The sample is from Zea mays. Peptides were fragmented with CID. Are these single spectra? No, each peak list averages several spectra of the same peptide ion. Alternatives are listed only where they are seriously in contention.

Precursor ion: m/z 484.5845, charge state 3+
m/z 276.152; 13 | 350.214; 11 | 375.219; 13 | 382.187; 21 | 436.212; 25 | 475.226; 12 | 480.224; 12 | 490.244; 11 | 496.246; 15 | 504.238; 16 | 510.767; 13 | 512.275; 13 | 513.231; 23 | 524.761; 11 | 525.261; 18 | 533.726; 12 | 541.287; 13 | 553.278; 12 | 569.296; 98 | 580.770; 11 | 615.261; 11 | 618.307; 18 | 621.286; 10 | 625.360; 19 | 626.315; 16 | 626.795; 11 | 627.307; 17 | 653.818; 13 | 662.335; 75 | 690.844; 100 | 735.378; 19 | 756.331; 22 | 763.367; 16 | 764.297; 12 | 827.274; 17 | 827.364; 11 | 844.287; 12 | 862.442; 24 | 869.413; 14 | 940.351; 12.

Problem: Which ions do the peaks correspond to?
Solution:
- 276.152: y2 +EK
- 375.219: y3 +V
- 512.275: y4 +H
- 625.360: y5 +I
- 569.296: y10(2+)
- 662.335: y11(2+) +W
- 690.844: y12(2+) +G
- 827.364: b8
- 653.818: y11-NH3(2+)
- 350.214: int(IHV)

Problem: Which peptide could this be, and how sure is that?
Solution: AGWGSRPDIHVEK (99%)